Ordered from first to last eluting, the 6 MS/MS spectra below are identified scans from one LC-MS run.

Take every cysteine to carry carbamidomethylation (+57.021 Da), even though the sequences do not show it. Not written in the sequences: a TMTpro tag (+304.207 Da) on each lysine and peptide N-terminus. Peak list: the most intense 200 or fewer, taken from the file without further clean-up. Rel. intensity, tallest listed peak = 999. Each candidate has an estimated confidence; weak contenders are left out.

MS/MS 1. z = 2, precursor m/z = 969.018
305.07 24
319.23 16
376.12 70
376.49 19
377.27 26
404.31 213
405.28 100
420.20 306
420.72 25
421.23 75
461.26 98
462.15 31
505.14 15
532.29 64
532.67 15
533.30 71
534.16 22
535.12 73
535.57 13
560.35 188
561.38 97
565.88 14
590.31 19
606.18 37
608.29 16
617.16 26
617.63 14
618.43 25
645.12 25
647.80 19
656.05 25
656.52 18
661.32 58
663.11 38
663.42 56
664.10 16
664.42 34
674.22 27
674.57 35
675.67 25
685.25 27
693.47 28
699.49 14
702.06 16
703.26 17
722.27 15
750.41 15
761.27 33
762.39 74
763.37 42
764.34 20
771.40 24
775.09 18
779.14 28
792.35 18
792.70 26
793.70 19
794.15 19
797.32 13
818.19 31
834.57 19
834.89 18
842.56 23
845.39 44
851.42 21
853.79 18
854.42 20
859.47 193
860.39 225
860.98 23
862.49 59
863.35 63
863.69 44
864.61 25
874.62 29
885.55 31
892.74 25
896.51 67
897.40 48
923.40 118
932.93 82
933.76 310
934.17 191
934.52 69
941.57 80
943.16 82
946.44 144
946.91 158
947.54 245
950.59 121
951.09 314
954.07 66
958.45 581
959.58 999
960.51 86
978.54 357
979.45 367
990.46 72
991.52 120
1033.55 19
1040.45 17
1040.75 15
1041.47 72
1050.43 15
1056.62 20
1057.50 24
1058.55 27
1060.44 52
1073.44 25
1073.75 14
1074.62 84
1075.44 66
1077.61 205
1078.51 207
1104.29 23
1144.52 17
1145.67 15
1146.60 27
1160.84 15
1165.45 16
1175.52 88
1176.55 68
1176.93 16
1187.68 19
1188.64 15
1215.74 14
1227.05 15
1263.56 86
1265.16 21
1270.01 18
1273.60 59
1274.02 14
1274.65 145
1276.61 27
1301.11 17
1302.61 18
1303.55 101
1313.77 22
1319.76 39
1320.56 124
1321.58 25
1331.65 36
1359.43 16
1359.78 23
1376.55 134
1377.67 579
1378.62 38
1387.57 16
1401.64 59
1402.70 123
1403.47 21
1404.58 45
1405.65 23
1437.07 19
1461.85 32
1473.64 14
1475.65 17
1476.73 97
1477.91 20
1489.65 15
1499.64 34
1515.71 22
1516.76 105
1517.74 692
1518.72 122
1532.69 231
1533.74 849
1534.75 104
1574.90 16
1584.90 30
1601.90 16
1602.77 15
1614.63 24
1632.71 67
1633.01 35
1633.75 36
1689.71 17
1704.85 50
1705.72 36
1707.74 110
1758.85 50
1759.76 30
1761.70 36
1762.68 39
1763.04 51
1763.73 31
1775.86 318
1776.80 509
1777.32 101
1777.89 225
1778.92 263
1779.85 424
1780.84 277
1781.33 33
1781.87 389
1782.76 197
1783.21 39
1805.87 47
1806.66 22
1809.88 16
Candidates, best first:
1) VGVGGSTQ[Deamidated]SPVGASICR (0.90)
Molecular formula: C74[13C]7H138N22[15N]2O28S; Taxon: Streptomyces formicae; Precursor neutral mass: 1936.021 Da
Peak annotations: 404.31 [b(1)+]; 461.26 [b(2)+]; 462.15 [b(2)+ 13C]; 560.35 [b(3)+]; 663.42 [y(6)+]; 674.57 [b(5)+]; 762.39 [y(7)+]; 763.37 [y(7)+ 13C]; 859.47 [y(8)+]; 862.49 [b(7)+]; 946.44 [y(9)+]; 959.58 [precursor-H2O++]; 991.52 [b(8)+]; 1057.50 [y(10)-H2O+]; 1058.55 [y(10)-NH3+]; 1078.51 [b(9)+]; 1175.52 [b(10)+]; 1263.56 [y(12)+]; 1274.65 [b(11)+]; 1303.55 [y(13)-NH3+]; 1313.77 [b(12)-H2O+]; 1320.56 [y(13)+]; 1321.58 [y(13)+ 13C]; 1331.65 [b(12)+]; 1377.67 [y(14)+]; 1378.62 [y(14)+ 13C]; 1402.70 [b(13)+]; 1461.85 [a(14)+]; 1476.73 [y(15)+]; 1477.91 [y(15)+ 13C]; 1515.71 [y(16)-H2O+]; 1516.76 [y(16)-NH3+]; 1533.74 [y(16)+]; 1534.75 [y(16)+ 13C]; 1584.90 [b(15)-H2O+]; 1763.04 [b(16)+]

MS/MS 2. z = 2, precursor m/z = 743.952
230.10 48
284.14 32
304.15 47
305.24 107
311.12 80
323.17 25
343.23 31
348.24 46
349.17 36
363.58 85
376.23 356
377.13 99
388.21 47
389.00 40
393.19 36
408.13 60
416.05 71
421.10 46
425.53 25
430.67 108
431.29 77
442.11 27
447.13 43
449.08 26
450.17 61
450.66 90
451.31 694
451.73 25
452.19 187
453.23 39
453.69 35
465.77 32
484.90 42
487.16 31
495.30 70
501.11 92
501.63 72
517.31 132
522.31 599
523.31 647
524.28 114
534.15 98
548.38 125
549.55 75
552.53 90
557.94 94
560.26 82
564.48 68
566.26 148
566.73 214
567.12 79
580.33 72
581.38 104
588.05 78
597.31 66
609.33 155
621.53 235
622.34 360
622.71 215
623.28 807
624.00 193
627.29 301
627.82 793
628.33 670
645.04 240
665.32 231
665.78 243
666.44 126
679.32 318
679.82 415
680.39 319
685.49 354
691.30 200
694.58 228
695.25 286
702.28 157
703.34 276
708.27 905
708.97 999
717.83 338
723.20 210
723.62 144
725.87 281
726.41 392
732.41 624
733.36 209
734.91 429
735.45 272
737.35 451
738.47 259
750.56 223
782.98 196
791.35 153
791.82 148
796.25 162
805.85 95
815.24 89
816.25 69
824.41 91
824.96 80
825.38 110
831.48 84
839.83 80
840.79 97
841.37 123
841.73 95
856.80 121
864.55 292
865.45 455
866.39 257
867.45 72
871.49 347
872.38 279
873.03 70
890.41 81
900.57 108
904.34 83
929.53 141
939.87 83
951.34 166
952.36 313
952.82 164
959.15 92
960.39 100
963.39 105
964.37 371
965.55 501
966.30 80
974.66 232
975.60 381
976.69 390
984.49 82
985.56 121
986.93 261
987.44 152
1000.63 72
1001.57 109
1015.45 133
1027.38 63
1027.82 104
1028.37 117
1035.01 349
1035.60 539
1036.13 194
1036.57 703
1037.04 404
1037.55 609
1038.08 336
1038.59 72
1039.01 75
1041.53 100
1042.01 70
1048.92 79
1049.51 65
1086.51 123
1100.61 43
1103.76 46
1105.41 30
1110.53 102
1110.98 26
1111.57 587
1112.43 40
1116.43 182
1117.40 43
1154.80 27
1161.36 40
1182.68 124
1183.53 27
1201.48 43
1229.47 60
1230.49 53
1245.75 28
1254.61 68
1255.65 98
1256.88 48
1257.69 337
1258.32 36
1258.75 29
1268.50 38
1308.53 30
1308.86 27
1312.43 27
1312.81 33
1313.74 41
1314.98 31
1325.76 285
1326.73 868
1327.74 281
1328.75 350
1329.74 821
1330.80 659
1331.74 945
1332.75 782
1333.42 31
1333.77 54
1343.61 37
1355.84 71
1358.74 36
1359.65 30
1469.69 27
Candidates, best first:
1) AFVDQVAK isolated at M+1 (0.85)
Molecular formula: C56[13C]14H114N12[15N]4O18; Taxon: Streptomyces formicae; Precursor neutral mass: 1485.889 Da (M+1 peak)
Peak annotations: 348.24 [a(1)+]; 376.23 [b(1)+]; 377.13 [b(1)+ 13C]; 451.31 [y(1)+]; 495.30 [a(2)+]; 522.31 [y(2)+]; 523.31 [b(2)+]; 524.28 [b(2)+ 13C]; 621.53 [y(3)+]; 622.34 [b(3)+]; 737.35 [b(4)+]; 738.47 [b(4)+ 13C]; 864.55 [y(5)+]; 865.45 [b(5)+]; 866.39 [b(5)+ 13C]; 1035.60 [b(7)+]; 1110.53 [y(7)+]

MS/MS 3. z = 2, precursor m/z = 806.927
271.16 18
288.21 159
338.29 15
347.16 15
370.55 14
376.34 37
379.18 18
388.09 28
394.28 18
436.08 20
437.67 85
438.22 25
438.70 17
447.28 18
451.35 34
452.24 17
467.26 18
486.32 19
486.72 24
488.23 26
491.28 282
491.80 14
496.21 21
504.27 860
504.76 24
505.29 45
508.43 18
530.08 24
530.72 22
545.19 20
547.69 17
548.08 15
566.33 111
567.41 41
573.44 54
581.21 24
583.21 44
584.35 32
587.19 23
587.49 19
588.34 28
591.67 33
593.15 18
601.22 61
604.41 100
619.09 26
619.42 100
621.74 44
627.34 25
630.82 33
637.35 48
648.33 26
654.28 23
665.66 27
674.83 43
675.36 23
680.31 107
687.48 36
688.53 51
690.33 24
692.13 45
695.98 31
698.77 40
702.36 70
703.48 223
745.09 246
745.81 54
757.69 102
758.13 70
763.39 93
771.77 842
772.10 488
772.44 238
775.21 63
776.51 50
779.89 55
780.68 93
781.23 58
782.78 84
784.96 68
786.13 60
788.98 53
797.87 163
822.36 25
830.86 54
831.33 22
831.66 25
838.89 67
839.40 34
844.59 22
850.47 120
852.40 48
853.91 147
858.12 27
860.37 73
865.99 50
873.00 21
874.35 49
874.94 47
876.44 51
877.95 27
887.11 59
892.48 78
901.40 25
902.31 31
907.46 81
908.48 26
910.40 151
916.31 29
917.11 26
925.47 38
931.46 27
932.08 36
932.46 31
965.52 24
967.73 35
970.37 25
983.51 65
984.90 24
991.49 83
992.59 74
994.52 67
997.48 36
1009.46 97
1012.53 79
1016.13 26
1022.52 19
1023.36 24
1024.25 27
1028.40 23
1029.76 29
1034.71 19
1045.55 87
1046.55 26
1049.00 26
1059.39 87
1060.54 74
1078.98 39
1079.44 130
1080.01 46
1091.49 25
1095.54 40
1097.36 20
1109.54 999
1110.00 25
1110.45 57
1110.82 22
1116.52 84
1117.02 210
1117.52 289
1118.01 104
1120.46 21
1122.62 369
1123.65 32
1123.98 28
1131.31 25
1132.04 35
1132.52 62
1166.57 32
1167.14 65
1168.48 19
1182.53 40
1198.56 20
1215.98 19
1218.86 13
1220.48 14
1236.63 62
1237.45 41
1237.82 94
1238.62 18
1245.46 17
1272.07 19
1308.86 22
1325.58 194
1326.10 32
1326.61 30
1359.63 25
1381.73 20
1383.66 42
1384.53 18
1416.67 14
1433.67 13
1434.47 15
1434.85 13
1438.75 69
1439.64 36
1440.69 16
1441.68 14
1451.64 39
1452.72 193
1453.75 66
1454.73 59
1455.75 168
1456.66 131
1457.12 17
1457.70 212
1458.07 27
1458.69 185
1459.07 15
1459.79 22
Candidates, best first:
1) ADLVFGSN[Deamidated]SELR (0.99)
Molecular formula: C64[13C]7H114N16[15N]2O24; Taxon: Streptomyces formicae; Precursor neutral mass: 1611.839 Da
Peak annotations: 288.21 [y(2)+]; 376.34 [b(1)+]; 491.28 [b(2)+]; 504.27 [y(4)+]; 604.41 [b(3)+]; 619.42 [y(5)+ or y(11)++]; 703.48 [b(4)+]; 763.39 [y(7)+]; 797.87 [precursor-H2O++]; 850.47 [b(5)+]; 907.46 [b(6)+]; 908.48 [b(6)+ 13C]; 910.40 [y(8)+]; 991.49 [y(9)-H2O+]; 994.52 [b(7)+]; 1009.46 [y(9)+]; 1109.54 [b(8)+]; 1122.62 [y(10)+]; 1123.65 [y(10)+ 13C]; 1325.58 [b(10)+]; 1438.75 [b(11)+]; 1439.64 [b(11)+ 13C]

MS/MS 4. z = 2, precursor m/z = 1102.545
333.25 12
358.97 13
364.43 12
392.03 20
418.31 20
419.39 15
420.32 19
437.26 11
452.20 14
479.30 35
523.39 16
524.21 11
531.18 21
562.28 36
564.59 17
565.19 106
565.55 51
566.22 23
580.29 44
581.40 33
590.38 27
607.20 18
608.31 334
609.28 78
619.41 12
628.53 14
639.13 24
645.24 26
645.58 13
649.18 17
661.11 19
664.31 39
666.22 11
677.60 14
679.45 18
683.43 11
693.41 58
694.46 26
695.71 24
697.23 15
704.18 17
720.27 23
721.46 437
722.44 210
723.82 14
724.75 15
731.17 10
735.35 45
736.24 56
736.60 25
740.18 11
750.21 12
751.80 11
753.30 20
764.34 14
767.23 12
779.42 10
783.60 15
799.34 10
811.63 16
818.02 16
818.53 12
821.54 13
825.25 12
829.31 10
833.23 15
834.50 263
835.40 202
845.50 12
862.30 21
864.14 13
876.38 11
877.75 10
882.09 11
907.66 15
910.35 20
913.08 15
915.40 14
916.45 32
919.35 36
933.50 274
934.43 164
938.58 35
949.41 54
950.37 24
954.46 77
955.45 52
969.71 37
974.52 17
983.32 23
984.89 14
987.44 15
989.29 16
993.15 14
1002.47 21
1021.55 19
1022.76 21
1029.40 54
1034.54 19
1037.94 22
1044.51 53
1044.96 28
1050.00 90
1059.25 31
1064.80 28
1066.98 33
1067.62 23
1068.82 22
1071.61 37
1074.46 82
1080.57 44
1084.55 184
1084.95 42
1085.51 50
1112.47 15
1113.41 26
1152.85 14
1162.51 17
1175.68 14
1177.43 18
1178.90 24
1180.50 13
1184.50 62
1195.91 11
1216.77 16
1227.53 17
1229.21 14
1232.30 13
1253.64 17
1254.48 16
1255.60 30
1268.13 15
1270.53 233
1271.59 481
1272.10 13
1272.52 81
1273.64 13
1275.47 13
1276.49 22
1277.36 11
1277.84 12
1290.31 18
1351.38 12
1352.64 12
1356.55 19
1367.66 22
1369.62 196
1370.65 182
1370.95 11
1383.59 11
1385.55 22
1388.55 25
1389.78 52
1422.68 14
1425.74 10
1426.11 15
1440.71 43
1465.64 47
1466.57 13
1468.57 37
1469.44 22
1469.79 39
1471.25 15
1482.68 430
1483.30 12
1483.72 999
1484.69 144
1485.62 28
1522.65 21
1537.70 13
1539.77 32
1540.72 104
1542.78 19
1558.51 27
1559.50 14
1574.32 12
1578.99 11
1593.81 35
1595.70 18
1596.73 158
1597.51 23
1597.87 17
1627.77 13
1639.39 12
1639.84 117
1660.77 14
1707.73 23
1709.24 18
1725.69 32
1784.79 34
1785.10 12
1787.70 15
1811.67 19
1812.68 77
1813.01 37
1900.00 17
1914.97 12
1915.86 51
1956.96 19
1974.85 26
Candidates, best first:
1) SSEIPDSAYDVAVFENR isolated at M+1 (0.98)
Molecular formula: C90[13C]7H148N22[15N]2O34; Taxon: Streptomyces formicae; Precursor neutral mass: 2203.075 Da (M+1 peak)
Peak annotations: 479.30 [b(2)+]; 565.19 [y(4)+]; 580.29 [a(3)+]; 590.38 [b(3)-H2O+]; 608.31 [b(3)+]; 609.28 [b(3)+ 13C]; 664.31 [y(5)+]; 721.46 [b(4)+]; 722.44 [b(4)+ 13C]; 735.35 [y(6)+]; 834.50 [y(7)+]; 933.50 [b(6)+]; 934.43 [b(6)+ 13C]; 949.41 [y(8)+]; 950.37 [y(8)+ 13C]; 1002.47 [b(7)-H2O+]; 1270.53 [y(11)+]; 1367.66 [y(12)-H2O+]; 1369.62 [b(10)+]; 1370.65 [b(10)+ 13C]; 1385.55 [y(12)+]; 1440.71 [a(11)+]; 1465.64 [y(13)-NH3+]; 1466.57 [y(13)-NH3+ 13C]; 1468.57 [b(11)+]; 1469.44 [b(11)+ 13C]; 1482.68 [y(13)+]; 1539.77 [b(12)+]; 1707.73 [y(15)-NH3+]

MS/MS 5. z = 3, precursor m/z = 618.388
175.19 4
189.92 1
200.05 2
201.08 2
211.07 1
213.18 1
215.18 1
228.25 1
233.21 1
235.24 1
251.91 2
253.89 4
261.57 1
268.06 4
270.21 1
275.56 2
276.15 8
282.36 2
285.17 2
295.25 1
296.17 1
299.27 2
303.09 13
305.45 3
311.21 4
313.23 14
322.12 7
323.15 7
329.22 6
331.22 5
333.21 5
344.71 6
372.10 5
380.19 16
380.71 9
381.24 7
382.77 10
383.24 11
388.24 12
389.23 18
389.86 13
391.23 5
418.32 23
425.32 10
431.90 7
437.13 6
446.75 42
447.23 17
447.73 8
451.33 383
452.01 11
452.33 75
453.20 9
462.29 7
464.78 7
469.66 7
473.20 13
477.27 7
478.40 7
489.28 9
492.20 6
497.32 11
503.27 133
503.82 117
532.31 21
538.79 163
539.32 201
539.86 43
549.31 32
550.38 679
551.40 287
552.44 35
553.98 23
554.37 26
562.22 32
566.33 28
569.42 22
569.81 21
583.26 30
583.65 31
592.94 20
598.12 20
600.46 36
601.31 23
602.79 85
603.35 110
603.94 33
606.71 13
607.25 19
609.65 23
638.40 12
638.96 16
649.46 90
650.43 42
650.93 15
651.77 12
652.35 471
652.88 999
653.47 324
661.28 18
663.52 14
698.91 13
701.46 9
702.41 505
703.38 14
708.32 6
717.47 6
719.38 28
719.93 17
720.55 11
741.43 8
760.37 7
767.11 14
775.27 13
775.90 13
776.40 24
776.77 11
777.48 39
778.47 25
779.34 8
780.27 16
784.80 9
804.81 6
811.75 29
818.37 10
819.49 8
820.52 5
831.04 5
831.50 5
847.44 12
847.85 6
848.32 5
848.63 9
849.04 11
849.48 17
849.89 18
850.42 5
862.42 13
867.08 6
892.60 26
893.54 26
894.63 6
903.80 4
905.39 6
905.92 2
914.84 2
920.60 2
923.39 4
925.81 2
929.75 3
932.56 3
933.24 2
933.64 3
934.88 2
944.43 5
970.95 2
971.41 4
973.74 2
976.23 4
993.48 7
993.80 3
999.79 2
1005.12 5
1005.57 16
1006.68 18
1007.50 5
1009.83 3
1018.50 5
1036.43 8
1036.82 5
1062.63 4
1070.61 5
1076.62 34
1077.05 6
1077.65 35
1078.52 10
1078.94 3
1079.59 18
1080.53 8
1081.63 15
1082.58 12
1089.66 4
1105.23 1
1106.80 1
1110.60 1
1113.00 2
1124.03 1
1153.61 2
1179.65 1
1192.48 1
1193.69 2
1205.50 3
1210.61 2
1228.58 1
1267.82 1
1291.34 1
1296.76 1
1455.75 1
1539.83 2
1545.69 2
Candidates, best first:
1) LAQFQLAQVVK (0.99)
Molecular formula: C74[13C]14H147N17[15N]4O21; Taxon: Streptomyces formicae; Precursor neutral mass: 1852.142 Da; Specificity: one end was not made by the enzyme
Peak annotations: 418.32 [b(1)+]; 446.75 [b(5)++]; 451.33 [y(1)+]; 503.27 [b(6)++]; 532.31 [y(2)-H2O+]; 539.32 [b(7)++]; 550.38 [y(2)+]; 551.40 [y(2)+ 13C]; 600.46 [b(3)-NH3+]; 603.35 [b(8)++]; 649.46 [y(3)+]; 650.43 [y(3)+ 13C]; 652.88 [b(9)++]; 702.41 [b(10)++]; 777.48 [y(4)+]; 778.47 [y(4)+ 13C]; 892.60 [b(5)+]; 1076.62 [b(7)+]

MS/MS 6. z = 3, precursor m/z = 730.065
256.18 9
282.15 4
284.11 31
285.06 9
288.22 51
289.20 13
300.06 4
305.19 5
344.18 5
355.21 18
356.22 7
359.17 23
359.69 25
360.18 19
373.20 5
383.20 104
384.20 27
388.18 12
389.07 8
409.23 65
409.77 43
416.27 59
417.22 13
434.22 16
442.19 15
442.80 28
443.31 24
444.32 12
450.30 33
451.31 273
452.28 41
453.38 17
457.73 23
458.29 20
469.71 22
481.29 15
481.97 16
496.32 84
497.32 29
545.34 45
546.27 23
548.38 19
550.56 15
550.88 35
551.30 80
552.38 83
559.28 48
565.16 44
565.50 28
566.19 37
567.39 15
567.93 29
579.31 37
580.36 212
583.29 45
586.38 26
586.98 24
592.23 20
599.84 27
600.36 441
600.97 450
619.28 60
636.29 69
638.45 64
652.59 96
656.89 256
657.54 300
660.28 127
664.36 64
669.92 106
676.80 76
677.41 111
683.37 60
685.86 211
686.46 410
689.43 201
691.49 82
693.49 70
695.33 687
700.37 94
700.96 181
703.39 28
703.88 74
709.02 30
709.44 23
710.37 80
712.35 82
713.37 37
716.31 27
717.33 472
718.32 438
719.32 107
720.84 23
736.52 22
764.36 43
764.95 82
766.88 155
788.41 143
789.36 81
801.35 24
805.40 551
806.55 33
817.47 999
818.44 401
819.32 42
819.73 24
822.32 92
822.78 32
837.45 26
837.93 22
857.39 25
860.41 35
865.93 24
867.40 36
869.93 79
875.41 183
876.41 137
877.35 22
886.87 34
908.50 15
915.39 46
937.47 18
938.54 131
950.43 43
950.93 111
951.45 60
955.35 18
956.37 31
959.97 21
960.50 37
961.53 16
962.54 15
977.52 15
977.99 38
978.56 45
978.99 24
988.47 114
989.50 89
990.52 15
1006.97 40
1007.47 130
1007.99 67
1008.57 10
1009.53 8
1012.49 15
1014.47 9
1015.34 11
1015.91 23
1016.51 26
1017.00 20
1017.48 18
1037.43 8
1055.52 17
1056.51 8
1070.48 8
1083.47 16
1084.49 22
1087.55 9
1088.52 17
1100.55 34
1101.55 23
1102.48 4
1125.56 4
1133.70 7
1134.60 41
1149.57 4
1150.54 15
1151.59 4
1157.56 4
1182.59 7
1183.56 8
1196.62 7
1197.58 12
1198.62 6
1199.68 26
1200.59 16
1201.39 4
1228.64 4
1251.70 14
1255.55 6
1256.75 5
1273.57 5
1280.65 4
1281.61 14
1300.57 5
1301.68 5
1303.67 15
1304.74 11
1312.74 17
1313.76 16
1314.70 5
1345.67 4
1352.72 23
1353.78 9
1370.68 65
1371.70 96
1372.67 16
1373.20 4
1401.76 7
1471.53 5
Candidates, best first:
1) DAGAVVPWVLSAGDEGALR isolated at M+1 (0.99)
Molecular formula: C91[13C]7H156N24[15N]2O30; Taxon: Streptomyces formicae; Precursor neutral mass: 2187.173 Da (M+1 peak)
Peak annotations: 288.22 [y(2)+]; 416.27 [y(4)+]; 417.22 [y(4)+ 13C]; 545.34 [y(5)+]; 600.36 [b(9)++]; 619.28 [b(4)+]; 656.89 [b(10)++]; 660.28 [y(6)+]; 685.86 [y(13)++]; 691.49 [b(11)-H2O++]; 700.37 [b(5)-H2O+ or b(11)++]; 717.33 [y(7)+]; 788.41 [y(8)+]; 789.36 [y(8)+ 13C]; 817.47 [b(6)+]; 818.44 [b(6)+ 13C]; 822.32 [b(14)++]; 875.41 [y(9)+]; 950.93 [b(17)++]; 988.47 [y(10)+]; 989.50 [y(10)+ 13C]; 1007.47 [b(18)++]; 1100.55 [b(8)+]; 1101.55 [b(8)+ 13C]; 1199.68 [b(9)+]; 1200.59 [b(9)+ 13C]; 1370.68 [y(13)+]

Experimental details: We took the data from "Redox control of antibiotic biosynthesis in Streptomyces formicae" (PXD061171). Sample species: Streptomyces formicae. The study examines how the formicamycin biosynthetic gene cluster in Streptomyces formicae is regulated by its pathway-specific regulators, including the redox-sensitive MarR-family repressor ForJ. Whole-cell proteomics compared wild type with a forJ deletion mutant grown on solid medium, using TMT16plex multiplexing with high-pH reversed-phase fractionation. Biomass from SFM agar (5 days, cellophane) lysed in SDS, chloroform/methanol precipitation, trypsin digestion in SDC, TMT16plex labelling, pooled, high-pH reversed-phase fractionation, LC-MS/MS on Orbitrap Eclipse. The sample: material: whole-cell biomass; medium: SFM agar; time: 5 days growth. Peptides were produced with trypsin as the protease. Instrument and fragmentation method: Orbitrap Eclipse, CID. Fragment m/z values are accurate only to about 0.5.